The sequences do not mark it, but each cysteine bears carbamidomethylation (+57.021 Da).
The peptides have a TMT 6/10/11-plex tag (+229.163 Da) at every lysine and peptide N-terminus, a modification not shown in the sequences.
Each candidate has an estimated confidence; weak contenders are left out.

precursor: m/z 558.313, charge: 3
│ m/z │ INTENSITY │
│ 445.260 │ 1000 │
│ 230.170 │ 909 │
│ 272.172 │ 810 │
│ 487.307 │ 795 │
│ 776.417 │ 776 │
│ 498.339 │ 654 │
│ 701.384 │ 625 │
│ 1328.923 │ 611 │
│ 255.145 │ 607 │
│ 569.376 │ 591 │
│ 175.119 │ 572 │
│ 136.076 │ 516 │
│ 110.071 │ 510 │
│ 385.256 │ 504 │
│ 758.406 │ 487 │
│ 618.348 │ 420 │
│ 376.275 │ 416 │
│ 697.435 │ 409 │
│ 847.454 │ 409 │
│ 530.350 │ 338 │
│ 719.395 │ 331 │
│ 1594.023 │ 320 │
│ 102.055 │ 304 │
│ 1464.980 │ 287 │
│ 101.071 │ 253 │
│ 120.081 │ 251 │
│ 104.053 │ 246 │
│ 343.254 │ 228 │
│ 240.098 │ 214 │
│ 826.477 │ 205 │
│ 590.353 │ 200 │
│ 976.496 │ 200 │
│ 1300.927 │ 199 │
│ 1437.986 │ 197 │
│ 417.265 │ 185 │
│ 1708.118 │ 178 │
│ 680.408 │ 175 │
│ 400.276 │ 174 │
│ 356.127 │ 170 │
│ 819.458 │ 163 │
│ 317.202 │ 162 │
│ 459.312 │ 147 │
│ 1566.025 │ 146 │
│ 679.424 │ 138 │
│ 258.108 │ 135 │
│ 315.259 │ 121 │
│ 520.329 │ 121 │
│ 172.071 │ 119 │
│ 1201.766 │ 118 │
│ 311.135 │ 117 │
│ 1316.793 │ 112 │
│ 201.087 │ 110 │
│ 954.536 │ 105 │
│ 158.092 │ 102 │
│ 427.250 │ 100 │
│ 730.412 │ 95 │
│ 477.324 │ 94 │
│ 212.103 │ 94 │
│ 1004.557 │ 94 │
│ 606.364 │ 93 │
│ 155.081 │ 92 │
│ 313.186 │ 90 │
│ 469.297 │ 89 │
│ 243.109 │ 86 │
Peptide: IGSMTGAEQALLPR (confidence 99%)
Modifications: only the fixed ones
Chemical formula: C69[13C]4H126N19[15N]O22S
Calculated mass: 1671.9181 Da
Bonds covered: 13 of 13
Species: Homo sapiens
Observed mass: 1671.917 Da
Residues the ladder does not order: none
Matched peaks:
immonium Q: 101.071
immonium E: 102.055
immonium M: 104.053
y1-17: 158.092
y1: 175.119
internal AE: 201.087
whole tag: 230.170
internal EQ-18: 240.098
y2-17: 255.145
internal EQ: 258.108
y2: 272.172
internal QAL: 313.186
a1: 315.259
b1: 343.254
y3: 385.256
b2: 400.276
a3: 459.312
b3-18: 469.297
b3: 487.307
y4: 498.339
y5: 569.376
a4: 590.353
b4: 618.348
y6-17: 680.408
y6: 697.435
b5-18: 701.384
b5: 719.395
b6-18: 758.406
b6: 776.417
a7: 819.458
y7: 826.477
b7: 847.454
y9: 954.536
b8: 976.496

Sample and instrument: The sample was prepared from Homo sapiens. Conditions of this sample: material: esophageal biopsy; multiplexed: Barrett's esophagus, paired adjacent normal and non-Barrett's control biopsies. For digestion, trypsin was used. The experiment used Q Exactive HF-X as its mass spectrometer. Fragments with a clear isotope pattern were recalculated as singly charged ions.